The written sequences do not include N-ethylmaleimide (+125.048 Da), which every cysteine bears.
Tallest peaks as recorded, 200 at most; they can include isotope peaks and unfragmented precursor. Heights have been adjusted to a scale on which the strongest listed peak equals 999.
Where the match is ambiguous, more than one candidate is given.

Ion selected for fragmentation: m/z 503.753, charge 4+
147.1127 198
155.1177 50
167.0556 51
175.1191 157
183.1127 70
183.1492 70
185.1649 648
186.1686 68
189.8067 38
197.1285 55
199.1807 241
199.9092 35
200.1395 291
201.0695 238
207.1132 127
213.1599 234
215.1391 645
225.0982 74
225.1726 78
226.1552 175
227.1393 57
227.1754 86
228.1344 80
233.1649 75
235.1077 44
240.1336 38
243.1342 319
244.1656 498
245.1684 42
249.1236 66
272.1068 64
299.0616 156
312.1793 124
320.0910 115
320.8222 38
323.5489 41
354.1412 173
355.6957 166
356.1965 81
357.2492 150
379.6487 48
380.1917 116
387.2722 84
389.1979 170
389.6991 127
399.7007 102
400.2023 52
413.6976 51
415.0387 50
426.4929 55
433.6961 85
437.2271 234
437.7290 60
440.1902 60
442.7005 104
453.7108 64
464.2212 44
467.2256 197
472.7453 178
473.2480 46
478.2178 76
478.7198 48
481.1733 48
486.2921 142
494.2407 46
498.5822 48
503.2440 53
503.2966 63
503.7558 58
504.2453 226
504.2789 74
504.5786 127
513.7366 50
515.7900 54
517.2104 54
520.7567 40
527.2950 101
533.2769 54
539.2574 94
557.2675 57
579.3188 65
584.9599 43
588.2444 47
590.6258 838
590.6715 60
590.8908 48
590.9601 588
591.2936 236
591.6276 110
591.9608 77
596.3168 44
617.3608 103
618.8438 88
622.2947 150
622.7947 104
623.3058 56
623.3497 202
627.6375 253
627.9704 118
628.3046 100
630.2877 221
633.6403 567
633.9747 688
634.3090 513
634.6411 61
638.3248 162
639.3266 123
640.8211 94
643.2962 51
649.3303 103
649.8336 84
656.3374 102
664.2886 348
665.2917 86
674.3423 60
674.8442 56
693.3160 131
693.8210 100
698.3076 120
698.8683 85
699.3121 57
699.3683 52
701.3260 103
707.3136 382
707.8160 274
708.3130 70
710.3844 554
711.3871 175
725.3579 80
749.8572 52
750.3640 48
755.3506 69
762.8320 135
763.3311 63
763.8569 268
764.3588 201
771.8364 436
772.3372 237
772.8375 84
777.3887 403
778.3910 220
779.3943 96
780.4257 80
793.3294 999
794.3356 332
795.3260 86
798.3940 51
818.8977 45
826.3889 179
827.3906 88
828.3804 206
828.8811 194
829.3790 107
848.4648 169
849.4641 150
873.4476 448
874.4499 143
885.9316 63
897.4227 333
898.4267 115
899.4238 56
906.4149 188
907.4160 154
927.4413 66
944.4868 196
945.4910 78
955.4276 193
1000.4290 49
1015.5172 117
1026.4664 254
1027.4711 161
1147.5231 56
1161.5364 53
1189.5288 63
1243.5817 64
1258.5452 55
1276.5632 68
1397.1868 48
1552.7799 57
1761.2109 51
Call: IEGDRVVCAAYSHELPK
How sure: 99%
Formula: C88H138N24O28S | Intensity explained: 40% | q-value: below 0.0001 | Observed mass: 2010.983 Da
Explained peaks: 147.1127 [y1+]; 244.1656 [y2+]; 357.2492 [y3+]; 486.2921 [y4+]; 623.3497 [y5+]; 312.1793 [y5++]; 710.3844 [y6+]; 355.6957 [y6++]; 873.4476 [y7+]; 437.2271 [y7++]; 944.4868 [y8+]; 472.7453 [y8++]; 1015.5172 [y9+]; 1243.5817 [y10+]; 622.2947 [y10++]; 533.2769 [y13+++]; 590.6258 [y15+++]; 633.6403 [y16+++]; 243.1342 [b2+]; 763.8569 [b13++]; 828.3804 [b14++]; 226.1552 [y2-H2O+]; 227.1393 [y2-NH3+]; 643.2962 [b11-NH3++]; 755.3506 [b13-NH3++]; 215.1391 [a2+]; 503.7558 [prec++++]; 354.1412 [SHE internal]; 380.1917 [HEL internal]; 467.2256 [SHEL internal]; 245.1684 [y2+ iso1]; 356.1965 [y6++ iso1]; 437.7290 [y7++ iso1]; 473.2480 [y8++ iso1]; 590.9601 [y15+++ iso1]; 591.2936 [y15+++ iso2]; 591.6276 [y15+++ iso3]; 622.7947 [y10++ iso1]; 633.9747 [y16+++ iso1]; 634.3090 [y16+++ iso2]; 634.6411 [y16+++ iso3]; 711.3871 [y6+ iso1]; 764.3588 [b13++ iso1]; 828.8811 [b14++ iso1]; 829.3790 [b14++ iso2]; 874.4499 [y7+ iso1]; 945.4910 [y8+ iso1]

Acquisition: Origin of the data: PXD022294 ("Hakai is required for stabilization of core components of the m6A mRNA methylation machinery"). Sample species: Drosophila melanogaster. The sample: strain: S2R+; material: cells; genotype: control knockdown (lacZ dsRNA). Proteolysis: trypsin. Mass spectrometer: Q Exactive Plus. Fragmentation method: HCD.